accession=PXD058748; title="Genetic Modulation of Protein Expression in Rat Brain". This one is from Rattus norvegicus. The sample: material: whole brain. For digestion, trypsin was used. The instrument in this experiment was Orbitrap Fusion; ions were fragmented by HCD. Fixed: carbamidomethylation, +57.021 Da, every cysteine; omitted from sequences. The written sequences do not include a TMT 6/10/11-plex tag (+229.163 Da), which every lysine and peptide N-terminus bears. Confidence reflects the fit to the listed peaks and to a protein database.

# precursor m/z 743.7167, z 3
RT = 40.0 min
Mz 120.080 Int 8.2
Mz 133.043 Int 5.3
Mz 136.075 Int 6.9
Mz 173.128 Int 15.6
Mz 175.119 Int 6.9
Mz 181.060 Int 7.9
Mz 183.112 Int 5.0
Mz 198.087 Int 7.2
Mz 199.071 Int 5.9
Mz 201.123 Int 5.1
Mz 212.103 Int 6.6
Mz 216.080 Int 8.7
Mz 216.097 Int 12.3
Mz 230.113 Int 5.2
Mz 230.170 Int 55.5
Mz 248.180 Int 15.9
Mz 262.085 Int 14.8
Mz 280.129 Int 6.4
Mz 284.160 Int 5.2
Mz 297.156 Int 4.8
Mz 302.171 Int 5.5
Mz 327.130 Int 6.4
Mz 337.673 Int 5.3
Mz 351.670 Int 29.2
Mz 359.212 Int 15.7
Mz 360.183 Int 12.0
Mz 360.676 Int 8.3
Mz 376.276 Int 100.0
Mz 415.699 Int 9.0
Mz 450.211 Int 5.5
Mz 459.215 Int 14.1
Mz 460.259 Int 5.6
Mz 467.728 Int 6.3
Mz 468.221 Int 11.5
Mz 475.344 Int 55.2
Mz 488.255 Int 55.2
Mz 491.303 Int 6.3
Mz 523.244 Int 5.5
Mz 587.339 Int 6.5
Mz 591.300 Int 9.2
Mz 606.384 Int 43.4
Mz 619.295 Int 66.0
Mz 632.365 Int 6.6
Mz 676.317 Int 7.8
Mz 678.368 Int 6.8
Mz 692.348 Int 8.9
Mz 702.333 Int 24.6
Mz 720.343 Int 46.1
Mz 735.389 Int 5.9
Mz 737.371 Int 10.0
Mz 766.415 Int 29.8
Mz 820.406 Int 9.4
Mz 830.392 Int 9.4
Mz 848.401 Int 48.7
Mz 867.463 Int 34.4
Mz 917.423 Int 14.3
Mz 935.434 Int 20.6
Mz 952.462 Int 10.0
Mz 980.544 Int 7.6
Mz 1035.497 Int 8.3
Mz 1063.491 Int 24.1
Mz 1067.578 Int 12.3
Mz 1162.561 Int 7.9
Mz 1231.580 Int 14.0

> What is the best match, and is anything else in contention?
EEMTQSQVSITCMVK [high, 99%]

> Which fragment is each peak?
376.276 y1 | 475.344 y2 | 606.384 y3 | 766.415 y4 | 867.463 y5 | 980.544 y6 | 1067.578 y7 | 359.212 b1 | 488.255 b2 | 619.295 b3 | 720.343 b4 | 848.401 b5 | 935.434 b6 | 1063.491 b7 | 1162.561 b8 | 702.333 b4-H2O | 830.392 b5-H2O | 917.423 b6-H2O | 1231.580 b9-H2O | 460.259 a2 | 591.300 a3 | 692.348 a4 | 820.406 a5 | 1035.497 a7 | 173.128 int(SI-CO) | 183.112 int(SI-H2O) | 198.087 int(QS-H2O) | 201.123 int(SI) | 212.103 int(TQ-H2O) | 216.097 int(QS) | 230.113 int(TQ) | 262.085 int(TC) | 284.160 int(SIT-H2O) | 302.171 int(SIT) | 133.043 immonium C(cam) | 230.170 tag ion

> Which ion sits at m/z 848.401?
The peak at m/z 848.401 is b5: the first 5 residues (EEMTQ), charge 1+.

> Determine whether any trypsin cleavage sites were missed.
The peptide contains none.